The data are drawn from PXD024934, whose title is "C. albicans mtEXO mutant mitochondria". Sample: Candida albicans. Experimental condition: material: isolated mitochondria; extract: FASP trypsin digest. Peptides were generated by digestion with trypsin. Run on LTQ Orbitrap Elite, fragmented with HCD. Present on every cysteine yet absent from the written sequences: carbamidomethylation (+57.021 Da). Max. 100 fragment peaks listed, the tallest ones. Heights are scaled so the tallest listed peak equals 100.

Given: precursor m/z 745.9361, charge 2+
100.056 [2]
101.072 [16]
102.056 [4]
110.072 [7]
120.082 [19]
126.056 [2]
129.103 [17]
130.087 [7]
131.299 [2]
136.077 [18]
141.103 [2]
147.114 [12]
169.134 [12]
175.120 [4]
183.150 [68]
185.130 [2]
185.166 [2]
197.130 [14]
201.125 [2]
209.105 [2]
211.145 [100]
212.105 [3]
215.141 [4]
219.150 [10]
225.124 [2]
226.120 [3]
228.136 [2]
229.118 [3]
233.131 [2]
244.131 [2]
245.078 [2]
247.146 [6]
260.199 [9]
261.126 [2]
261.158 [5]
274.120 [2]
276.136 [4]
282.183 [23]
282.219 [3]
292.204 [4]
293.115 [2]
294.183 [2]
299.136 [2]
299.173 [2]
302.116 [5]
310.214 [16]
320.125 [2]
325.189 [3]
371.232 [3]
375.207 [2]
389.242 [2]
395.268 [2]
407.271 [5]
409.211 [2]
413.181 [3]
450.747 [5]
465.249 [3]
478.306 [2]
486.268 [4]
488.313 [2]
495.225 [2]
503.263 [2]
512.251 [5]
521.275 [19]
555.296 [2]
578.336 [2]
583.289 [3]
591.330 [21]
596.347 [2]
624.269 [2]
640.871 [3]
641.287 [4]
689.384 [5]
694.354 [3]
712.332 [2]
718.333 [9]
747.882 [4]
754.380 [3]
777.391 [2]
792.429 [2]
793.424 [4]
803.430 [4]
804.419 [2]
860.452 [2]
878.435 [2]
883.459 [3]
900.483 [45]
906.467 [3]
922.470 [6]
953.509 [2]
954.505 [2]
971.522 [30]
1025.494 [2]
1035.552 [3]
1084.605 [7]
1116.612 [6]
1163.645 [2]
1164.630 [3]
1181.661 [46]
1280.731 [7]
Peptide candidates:
* LPVPIAPNSNVELK, probability 0.99
Precursor error: +4.8 ppm
Matched intensity: 68%
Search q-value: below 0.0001
Protein match: Dolichyl-diphosphooligosaccharide--protein glycosyltransferase subunit 1 (OST1, A0A1D8PK87)
Taxon: Candida albicans
Order not shown by the fragments: L1-P2, S9-N10
Labelled peaks: 102.06 E immonium, 129.10 y_1-H2O, 130.09 y_1-NH3, 147.11 y_1, 169.13 int PV-CO, 183.15 a_2, 185.13 int IA, 197.13 int PV, 201.13 int VE-CO, 211.15 b_2, 212.11 int PN, 229.12 int VE, 260.20 y_2, 282.18 int PIA, 282.22 a_3, 292.20 b_3-H2O, 294.18 int PVP, 299.14 int PNS, 310.21 b_3, 371.23 y_3-H2O, 389.24 y_3, 407.27 b_4, 413.18 int PNSN, 450.75 y_8++, 478.31 int PVPIA, 486.27 y_9++, 488.31 y_4, 512.25 int PNSNV, 591.33 y_11++, 640.87 y_12++, 689.38 y_6, 803.43 y_7, 883.46 y_8-NH3, 900.48 y_8, 953.51 y_9-H2O, 954.51 y_9-H2O iso1, 971.52 y_9, 1084.61 y_10, 1163.65 y_11-H2O, 1164.63 y_11-NH3, 1181.66 y_11, 1280.73 y_12